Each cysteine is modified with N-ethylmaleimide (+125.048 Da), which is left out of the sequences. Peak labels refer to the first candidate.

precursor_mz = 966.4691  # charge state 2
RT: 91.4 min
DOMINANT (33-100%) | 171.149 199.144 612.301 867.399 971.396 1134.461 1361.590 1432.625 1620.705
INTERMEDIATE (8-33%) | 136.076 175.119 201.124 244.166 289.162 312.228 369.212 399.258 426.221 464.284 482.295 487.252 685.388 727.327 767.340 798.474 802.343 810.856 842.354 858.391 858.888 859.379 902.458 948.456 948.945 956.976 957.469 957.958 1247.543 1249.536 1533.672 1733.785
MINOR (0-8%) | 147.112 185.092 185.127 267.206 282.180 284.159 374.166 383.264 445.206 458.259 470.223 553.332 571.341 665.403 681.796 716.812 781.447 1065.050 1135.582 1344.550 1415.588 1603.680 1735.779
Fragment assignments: 136.076 -> immonium Y; 171.149 -> a2; 175.119 -> y1; 199.144 -> b2; 201.124 -> internal IS; 289.162 -> y2; 312.228 -> b3; 374.166 -> internal STAN; 399.258 -> b4; 426.221 -> y3; 482.295 -> b5-H2O; 553.332 -> b6-H2O; 571.341 -> b6; 612.301 -> y4; 685.388 -> b7; 716.812 -> y11++; 727.327 -> y5; 767.340 -> y12++; 781.447 -> b8-NH3; 798.474 -> b8; 802.343 -> y13-NH3++; 810.856 -> y13++; 842.354 -> y6; 858.391 -> y14-H2O++; 858.888 -> y14-NH3++; 867.399 -> y14++; 957.469 -> parent-H2O++; 957.958 -> parent-NH3++; 971.396 -> y7; 1134.461 -> y8; 1247.543 -> y9; 1344.550 -> y10-NH3; 1361.590 -> y10; 1415.588 -> y11-NH3; 1432.625 -> y11; 1533.672 -> y12; 1603.680 -> y13-NH3; 1620.705 -> y13; 1733.785 -> y14
ID: VVISTANLYEDDWHNR
Match confidence: high, 99%
Share of listed intensity explained: 83%
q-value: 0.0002
Protein's organism: Drosophila melanogaster

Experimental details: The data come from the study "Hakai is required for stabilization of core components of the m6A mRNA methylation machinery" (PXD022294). Sampled organism(s): Drosophila melanogaster. Conditions of this sample: strain: S2R+; material: cells; silac mix: Hakai knockdown (heavy) vs lacZ control knockdown (light), forward. Cleaved with trypsin. Run on Q Exactive Plus, fragmented with HCD.